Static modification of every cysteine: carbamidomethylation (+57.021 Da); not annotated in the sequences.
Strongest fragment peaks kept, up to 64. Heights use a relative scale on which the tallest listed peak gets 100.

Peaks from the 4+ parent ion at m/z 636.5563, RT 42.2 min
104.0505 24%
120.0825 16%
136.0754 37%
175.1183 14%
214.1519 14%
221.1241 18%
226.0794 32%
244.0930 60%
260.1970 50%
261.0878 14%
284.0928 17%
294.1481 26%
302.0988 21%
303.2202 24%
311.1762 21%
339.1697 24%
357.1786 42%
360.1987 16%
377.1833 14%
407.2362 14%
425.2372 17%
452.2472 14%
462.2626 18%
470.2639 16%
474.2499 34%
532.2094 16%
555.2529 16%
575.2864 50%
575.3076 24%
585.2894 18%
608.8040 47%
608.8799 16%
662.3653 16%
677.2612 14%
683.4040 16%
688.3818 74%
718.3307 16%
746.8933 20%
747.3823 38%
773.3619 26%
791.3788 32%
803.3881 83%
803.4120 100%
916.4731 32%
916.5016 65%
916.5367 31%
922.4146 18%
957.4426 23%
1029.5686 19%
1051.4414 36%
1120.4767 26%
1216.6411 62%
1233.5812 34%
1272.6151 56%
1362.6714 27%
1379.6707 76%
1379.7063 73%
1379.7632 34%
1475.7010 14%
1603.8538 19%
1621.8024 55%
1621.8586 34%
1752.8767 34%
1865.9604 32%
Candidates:
1) DGETFQLMELYGREPDLSSDIK: 90%
Molecular formula: C110H171N27O40S
Calculated monoisotopic mass: 2542.1897 Da
Bonds covered: 10 of 21
Protein: Major urinary protein 20 (Mup20, Q5FW60)
Order taken from the database: D1-E3, T4-Q6, G12-D16, L17-S18, S19-D20, I21-K22
Matched peaks: 260.1970 (y(2)) | 462.2626 (y(4)) | 662.3653 (y(6)) | 1216.6411 (y(11)) | 608.8040 (y(11)++) | 1379.6707 (y(12)) | 746.8933 (y(13)++) | 1621.8024 (y(14)) | 1752.8767 (y(15)) | 1865.9604 (y(16)) | 302.0988 (b(3)) | 922.4146 (b(8)) | 1051.4414 (b(9)) | 1362.6714 (y(12)-NH3) | 284.0928 (b(3)-H2O) | 532.2094 (b(5)-H2O) | 773.3619 (b(7)-H2O) | 377.1833 (internal TFQ) | 104.0505 (Imm-M) | 120.0825 (Imm-F) | 136.0754 (Imm-Y)

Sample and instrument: Origin (species): Mus musculus. Recorded for this sample: material: urine. Proteolytic enzyme: trypsin. The spectra were recorded on TripleTOF 5600.